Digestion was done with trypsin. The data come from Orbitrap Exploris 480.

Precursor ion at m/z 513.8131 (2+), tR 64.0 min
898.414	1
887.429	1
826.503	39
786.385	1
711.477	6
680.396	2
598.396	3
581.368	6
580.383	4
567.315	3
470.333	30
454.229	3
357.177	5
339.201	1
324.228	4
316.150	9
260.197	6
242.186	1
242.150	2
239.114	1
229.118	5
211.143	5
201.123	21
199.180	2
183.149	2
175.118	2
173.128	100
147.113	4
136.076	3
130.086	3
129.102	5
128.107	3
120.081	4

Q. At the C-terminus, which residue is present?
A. Lysine (K)

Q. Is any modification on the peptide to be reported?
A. No reportable modification.

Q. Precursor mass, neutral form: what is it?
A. From (m/z − 1.00728) × 2 we get 1025.612 Da.

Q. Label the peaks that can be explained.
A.
ion	m/z
y1 +K	147.113
y2 +L	260.197
y4 +PL	470.333
y5 +Q	598.396
y6 +I	711.477
y7 +D	826.503
b2 +SI	201.123
b3 +D	316.150
y1-H2O	129.102
y1-NH3	130.086
y2-H2O	242.186
y5-NH3	581.368
a2	173.128
PL-CO internal	183.149
PL internal	211.143
ID internal	229.118
IQ internal	242.150
PLL internal	324.228
IQP internal	339.201
DIQ internal	357.177
DIQP internal	454.229

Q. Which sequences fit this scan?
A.
- SIDIQPLLK (very high)